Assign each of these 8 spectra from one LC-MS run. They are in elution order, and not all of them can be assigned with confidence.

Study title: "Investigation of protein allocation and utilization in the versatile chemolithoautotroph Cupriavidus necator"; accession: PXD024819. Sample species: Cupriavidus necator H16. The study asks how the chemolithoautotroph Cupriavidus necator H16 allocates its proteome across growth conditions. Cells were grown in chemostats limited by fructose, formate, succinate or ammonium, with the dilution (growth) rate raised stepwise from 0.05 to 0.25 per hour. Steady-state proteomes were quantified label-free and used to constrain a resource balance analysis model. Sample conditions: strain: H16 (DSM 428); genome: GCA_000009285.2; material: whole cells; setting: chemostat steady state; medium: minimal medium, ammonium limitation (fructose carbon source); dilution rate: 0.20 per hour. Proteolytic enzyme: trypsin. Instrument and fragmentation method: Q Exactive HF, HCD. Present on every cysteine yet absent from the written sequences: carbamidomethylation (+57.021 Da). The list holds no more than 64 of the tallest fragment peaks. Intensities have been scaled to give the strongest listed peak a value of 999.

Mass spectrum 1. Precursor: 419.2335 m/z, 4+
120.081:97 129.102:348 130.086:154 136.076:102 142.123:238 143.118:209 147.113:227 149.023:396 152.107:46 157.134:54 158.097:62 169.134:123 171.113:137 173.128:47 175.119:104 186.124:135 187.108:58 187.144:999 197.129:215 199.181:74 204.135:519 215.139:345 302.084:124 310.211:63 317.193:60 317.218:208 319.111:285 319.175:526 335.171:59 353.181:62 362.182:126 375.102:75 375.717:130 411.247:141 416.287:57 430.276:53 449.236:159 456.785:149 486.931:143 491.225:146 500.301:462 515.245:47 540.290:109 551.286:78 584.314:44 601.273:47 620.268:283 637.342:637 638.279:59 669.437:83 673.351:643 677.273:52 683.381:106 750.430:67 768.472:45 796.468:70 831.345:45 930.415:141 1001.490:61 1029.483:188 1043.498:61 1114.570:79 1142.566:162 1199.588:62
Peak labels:
m/z 175.119: y1 +R
m/z 411.247: y3 +HV
m/z 540.290: y4 +E
m/z 637.342: y5 +P
m/z 319.175: y5++
m/z 750.430: y6 +L
m/z 375.717: y6++
m/z 638.279: b5
m/z 362.182: b3-H2O
m/z 491.225: b4-H2O
m/z 620.268: b5-H2O
m/z 215.139: a2
Suggested sequence: ELHEEIGLLPEHVR picked at isotope +3 [90%]
Modifications: none
Calculated monoisotopic mass: 1669.8788 Da
Matched intensity: 25%
Observed mass: 1672.905 Da (M+3 peak)

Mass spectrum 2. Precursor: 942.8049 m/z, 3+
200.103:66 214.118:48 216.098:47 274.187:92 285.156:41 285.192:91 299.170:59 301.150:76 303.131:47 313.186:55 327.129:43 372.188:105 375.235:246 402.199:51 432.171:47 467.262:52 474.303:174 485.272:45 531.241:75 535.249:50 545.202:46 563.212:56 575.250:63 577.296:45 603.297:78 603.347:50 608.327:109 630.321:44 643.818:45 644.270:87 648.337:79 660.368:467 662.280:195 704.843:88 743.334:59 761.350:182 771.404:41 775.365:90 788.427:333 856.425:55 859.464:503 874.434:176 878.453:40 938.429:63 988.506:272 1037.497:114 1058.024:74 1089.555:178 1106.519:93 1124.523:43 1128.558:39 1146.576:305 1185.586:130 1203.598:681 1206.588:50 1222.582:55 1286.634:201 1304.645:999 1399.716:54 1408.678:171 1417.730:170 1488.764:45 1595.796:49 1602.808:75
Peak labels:
m/z 274.187: y2 +VR
m/z 375.235: y3 +T
m/z 474.303: y4 +V
m/z 603.347: y5 +E
m/z 660.368: y6 +G
m/z 788.427: y7 +Q
m/z 859.464: y8 +A
m/z 988.506: y9 +E
m/z 1089.555: y10 +T
m/z 1146.576: y11 +G
m/z 1203.598: y12 +G
m/z 1304.645: y13 +T
m/z 1417.730: y14 +I
m/z 1488.764: y15 +A
m/z 1602.808: y16 +N
m/z 402.199: b5
m/z 531.241: b6 +E
m/z 662.280: b7 +M
m/z 761.350: b8 +V
m/z 874.434: b9 +L
m/z 1037.497: b10 +Y
m/z 1124.523: b11 +S
m/z 1408.678: b14 +VNA
m/z 771.404: y7-NH3
m/z 1128.558: y11-H2O
m/z 1185.586: y12-H2O
m/z 1286.634: y13-H2O
m/z 643.818: y13-H2O++
m/z 1399.716: y14-H2O
m/z 644.270: b7-H2O
m/z 743.334: b8-H2O
m/z 856.425: b9-H2O
m/z 1106.519: b11-H2O
m/z 200.103: int AQ
m/z 214.118: int VN
m/z 216.098: int SGA
m/z 285.156: int VNA
m/z 299.170: int NAI
m/z 301.150: int SVN
m/z 303.131: int SSGA
m/z 372.188: int SVNA
Suggested sequence: VSSGAEMVLYSVNAITGGTEAQGEVTVR picked at isotope +1 [99%]
Modifications: none
Calculated monoisotopic mass: 2824.3913 Da
Matched intensity: 83%
Observed mass: 2825.393 Da (M+1 peak)

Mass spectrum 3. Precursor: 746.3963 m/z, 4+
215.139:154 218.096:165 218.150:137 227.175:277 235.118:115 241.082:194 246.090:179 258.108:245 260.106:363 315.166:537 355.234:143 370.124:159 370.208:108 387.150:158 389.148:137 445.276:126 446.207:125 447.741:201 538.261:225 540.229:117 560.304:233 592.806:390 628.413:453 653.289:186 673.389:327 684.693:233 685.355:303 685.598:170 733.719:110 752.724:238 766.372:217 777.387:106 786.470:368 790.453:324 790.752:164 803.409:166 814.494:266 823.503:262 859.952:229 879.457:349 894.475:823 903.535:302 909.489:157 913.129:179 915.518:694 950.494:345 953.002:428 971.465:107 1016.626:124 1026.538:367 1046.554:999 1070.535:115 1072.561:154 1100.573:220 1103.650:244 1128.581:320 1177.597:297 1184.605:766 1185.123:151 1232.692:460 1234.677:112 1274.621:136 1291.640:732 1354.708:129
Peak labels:
m/z 538.261: y4
m/z 653.289: y5 +D
m/z 766.372: y6 +I
m/z 879.457: y7 +L
m/z 950.494: y8 +A
m/z 1184.605: y10 +PH
m/z 592.806: y10++
m/z 1354.708: y12 +GI
m/z 803.409: y14++ +NH
m/z 859.952: y15++ +I
m/z 909.489: y16++ +V
m/z 953.002: y17++ +S
m/z 1026.538: y18++ +F
m/z 684.693: y18+++
m/z 733.719: y19+++ +F
m/z 1128.581: y20++ +G
m/z 752.724: y20+++
m/z 1185.123: y21++ +L
m/z 227.175: b2 +LI
m/z 355.234: b3 +Q
m/z 1070.535: y9-NH3
m/z 387.150: int QEE
Suggested sequence: LIQEELGFFSVINHGIPHALIDESFR picked at isotope +1 [99%]
Modifications: none
Calculated monoisotopic mass: 2980.5447 Da
Matched intensity: 33%
Observed mass: 2981.556 Da (M+1 peak)

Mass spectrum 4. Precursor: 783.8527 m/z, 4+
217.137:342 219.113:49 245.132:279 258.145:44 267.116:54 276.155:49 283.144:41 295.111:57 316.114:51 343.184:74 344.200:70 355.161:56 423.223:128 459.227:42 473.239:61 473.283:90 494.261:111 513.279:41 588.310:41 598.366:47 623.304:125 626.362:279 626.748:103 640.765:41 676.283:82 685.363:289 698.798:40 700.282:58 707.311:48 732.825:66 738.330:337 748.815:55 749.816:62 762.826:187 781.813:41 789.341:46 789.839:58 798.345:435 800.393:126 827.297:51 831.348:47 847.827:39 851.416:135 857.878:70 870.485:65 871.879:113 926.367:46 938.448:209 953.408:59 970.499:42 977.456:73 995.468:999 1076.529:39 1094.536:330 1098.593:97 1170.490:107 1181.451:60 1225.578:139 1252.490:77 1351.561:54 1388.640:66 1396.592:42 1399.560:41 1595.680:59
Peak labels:
m/z 276.155: y2 +EK
m/z 423.223: y3 +F
m/z 494.261: y4 +A
m/z 623.304: y5 +E
m/z 738.330: y6 +D
m/z 851.416: y7 +I
m/z 938.448: y8 +S
m/z 995.468: y9 +G
m/z 1094.536: y10 +V
m/z 1225.578: y11 +M
m/z 1388.640: y12 +Y
m/z 245.132: b2 +ML
m/z 344.200: b3 +V
m/z 459.227: b4 +D
m/z 1170.490: b10
m/z 1396.592: b12 +PE
m/z 698.798: b12++
m/z 762.826: b13++ +Q
m/z 1595.680: b14 +A
m/z 798.345: b14++
m/z 871.879: b15++ +F
m/z 953.408: b16++ +Y
m/z 258.145: y2-H2O
m/z 977.456: y9-H2O
m/z 1076.529: y10-H2O
m/z 789.341: b14-H2O++
m/z 789.839: b14-NH3++
m/z 217.137: a2
m/z 219.113: int AF
m/z 267.116: int YM-CO
m/z 295.111: int YM
m/z 316.114: int DEA
m/z 355.161: int PEQ
Suggested sequence: MLVDGECDHLPEQAFYMVGSIDEAFEK picked at isotope +2 [99%]
Modifications: only the fixed ones
Calculated monoisotopic mass: 3129.3770 Da
Matched intensity: 68%
Observed mass: 3131.382 Da (M+2 peak)

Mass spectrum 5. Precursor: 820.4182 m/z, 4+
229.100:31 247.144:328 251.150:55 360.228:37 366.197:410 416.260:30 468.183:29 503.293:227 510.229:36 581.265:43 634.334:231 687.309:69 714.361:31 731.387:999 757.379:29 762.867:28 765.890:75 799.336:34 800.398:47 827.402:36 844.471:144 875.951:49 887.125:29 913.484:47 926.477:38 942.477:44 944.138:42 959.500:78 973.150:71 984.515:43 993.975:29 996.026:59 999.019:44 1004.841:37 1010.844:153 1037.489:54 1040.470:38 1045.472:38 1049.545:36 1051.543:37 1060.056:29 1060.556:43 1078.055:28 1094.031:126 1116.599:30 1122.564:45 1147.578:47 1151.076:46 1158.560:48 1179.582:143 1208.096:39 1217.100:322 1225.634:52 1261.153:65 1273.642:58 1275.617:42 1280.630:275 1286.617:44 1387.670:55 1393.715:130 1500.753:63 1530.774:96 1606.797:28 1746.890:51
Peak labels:
m/z 416.260: y3 +QLR
m/z 503.293: y4 +S
m/z 634.334: y5 +M
m/z 731.387: y6 +P
m/z 366.197: y6++
m/z 844.471: y7 +L
m/z 959.500: y8 +D
m/z 1122.564: y9 +Y
m/z 1179.582: y10 +G
m/z 1280.630: y11 +T
m/z 1393.715: y12 +L
m/z 1530.774: y13 +H
m/z 765.890: y13++
m/z 996.026: y17++
m/z 1060.056: y18++ +Q
m/z 1116.599: y19++ +L
m/z 1225.634: y21++ +SM
m/z 1261.153: y22++ +A
m/z 944.138: y25+++ +N[+0.9840]GH
m/z 973.150: y26+++ +S
m/z 1010.844: y27+++ +L
m/z 247.144: b2 +FV
m/z 360.228: b3 +L
m/z 827.402: b8
m/z 1045.472: b10 +SM
m/z 1158.560: b11 +L
m/z 1286.617: b12 +Q
m/z 1746.890: b16
m/z 942.477: b17++ +H
m/z 999.019: b18++ +L
m/z 1049.545: b19++ +T
m/z 1078.055: b20++ +G
m/z 1217.100: b22++ +YD
m/z 1273.642: b23++ +L
m/z 714.361: y6-NH3
m/z 757.379: y13-NH3++
m/z 1051.543: y18-NH3++
m/z 1151.076: b21-NH3++
m/z 1208.096: b22-H2O++
m/z 229.100: int PM
m/z 251.150: int LH
m/z 1060.556: y18++ 13C
Suggested sequence: FVLSN[+0.9840]GHASMLQYALLHLTGYDLPMSQLR picked at isotope +2 [90%]
Modifications: deamidation on N5
Calculated monoisotopic mass: 3275.6471 Da
Matched intensity: 83%
Observed mass: 3277.644 Da (M+2 peak)

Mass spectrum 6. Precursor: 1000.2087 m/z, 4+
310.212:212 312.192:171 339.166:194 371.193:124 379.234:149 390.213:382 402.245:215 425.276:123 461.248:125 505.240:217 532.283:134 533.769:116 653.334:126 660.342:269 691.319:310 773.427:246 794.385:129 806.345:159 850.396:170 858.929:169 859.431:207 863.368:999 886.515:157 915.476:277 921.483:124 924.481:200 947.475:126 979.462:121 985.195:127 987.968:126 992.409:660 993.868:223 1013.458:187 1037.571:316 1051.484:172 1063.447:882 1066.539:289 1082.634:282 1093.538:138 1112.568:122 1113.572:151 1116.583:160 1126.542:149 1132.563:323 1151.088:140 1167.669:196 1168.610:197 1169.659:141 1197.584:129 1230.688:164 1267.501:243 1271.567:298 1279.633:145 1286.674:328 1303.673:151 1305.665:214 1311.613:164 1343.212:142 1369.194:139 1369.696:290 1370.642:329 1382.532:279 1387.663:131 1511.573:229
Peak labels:
m/z 390.213: y3 +GWK
m/z 505.240: y4 +D
m/z 691.319: y5 +W
m/z 806.345: y6 +D
m/z 863.368: y7 +G
m/z 992.409: y8 +E
m/z 1063.447: y9 +A
m/z 1267.501: y11 +GM[+15.9949]
m/z 1382.532: y12 +D
m/z 1511.573: y13 +E
m/z 850.396: b8
m/z 1013.458: b9 +Y
m/z 1126.542: b10 +L
m/z 1197.584: b11 +A
m/z 1311.613: b12 +N
m/z 987.968: b17++
m/z 371.193: b4-H2O
m/z 979.462: b17-NH3++
m/z 310.212: int PIV
Suggested sequence: LSSTQFADYLANLCDKFPIVSIEDGM[+15.9949]AEGDWDGWK picked at isotope +3 [80%] / LSSTQFADYLAN[+0.9840]LCDKFPIVSIEDGM[+15.9949]AEGDWDGWK picked at isotope +2 [10%]
Observed mass: 3996.806 Da (M+3 peak)

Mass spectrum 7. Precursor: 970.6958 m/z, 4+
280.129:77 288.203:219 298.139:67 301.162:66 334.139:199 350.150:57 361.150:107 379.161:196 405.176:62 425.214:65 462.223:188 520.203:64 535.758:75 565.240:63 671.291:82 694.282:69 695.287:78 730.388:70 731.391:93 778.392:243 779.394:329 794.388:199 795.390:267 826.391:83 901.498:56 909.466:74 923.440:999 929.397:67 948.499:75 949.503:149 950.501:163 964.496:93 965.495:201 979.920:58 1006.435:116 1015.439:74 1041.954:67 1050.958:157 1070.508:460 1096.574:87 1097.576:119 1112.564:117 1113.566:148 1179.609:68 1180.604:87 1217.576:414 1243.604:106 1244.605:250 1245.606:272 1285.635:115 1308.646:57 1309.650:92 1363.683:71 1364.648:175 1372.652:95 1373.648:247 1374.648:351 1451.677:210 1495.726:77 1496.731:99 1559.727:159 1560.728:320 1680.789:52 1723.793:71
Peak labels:
m/z 425.214: y3 +YSR
m/z 826.391: y7
m/z 923.440: y8 +P
m/z 462.223: y8++
m/z 1070.508: y9 +F
m/z 535.758: y9++
m/z 1217.576: y10 +F
m/z 1364.648: y11 +F
m/z 1451.677: y12 +S
m/z 334.139: b3 +ADF
m/z 405.176: b4 +A
m/z 520.203: b5 +D
m/z 929.397: b19++
m/z 979.920: b20++ +T
m/z 1015.439: b21++ +A
m/z 1050.958: b22++ +A
m/z 1006.435: b21-H2O++
m/z 1041.954: b22-H2O++
Suggested sequence: ADFADSIDANAVHGSDAAETAAVEVSFFFPGMNVYSR picked at isotope +1 [90%]
Modifications: none
Calculated monoisotopic mass: 3877.7530 Da
Matched intensity: 36%
Observed mass: 3878.754 Da (M+1 peak)

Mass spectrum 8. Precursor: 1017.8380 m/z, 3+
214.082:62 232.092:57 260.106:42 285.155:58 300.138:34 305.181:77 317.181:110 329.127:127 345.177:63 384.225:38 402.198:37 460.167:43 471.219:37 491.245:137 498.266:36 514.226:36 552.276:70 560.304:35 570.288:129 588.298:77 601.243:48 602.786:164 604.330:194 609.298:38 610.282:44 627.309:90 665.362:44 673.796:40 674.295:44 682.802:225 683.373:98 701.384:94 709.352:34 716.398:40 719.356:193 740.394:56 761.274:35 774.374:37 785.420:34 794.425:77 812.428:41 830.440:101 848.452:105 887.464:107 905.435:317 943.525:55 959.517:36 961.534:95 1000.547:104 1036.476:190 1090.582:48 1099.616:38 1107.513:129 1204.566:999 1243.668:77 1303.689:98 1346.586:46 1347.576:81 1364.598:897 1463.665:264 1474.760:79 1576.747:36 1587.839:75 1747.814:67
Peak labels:
m/z 305.181: y3 +SAK
m/z 491.245: y5 +GE
m/z 604.330: y6 +L
m/z 719.356: y7 +D
m/z 905.435: y8 +W
m/z 1036.476: y9 +M
m/z 1107.513: y10 +A
m/z 1204.566: y11 +P
m/z 602.786: y11++
m/z 1364.598: y12 +C
m/z 682.802: y12++
m/z 1463.665: y13 +V
m/z 1576.747: y14 +L
m/z 1747.814: y16 +GN
m/z 232.092: b3 +SSG
m/z 345.177: b4 +I
m/z 402.198: b5 +G
m/z 588.298: b7 +SV
m/z 701.384: b8 +L
m/z 848.452: b9 +F
m/z 961.534: b10 +I
m/z 1090.582: b11 +E
m/z 1303.689: b13 +NV
m/z 1474.760: b15 +GN
m/z 1587.839: b16 +L
m/z 1346.586: y12-H2O
m/z 1347.576: y12-NH3
m/z 673.796: y12-H2O++
m/z 674.295: y12-NH3++
m/z 214.082: b3-H2O
m/z 471.219: b6-H2O
m/z 570.288: b7-H2O
m/z 683.373: b8-H2O
m/z 830.440: b9-H2O
m/z 943.525: b10-H2O
m/z 317.181: a4
m/z 560.304: a7
m/z 260.106: int VC
m/z 285.155: int GNL
m/z 300.138: int PAM
m/z 329.127: int CPA
m/z 384.225: int VGNL
m/z 460.167: int CPAM
m/z 601.243: int PAMWD
Suggested sequence: SSGIGSVLFIENVGNLVCPAMWDLGESAK picked at isotope +1 [99%]
Modifications: only the fixed ones
Calculated monoisotopic mass: 3049.4889 Da
Matched intensity: 85%
Observed mass: 3050.492 Da (M+1 peak)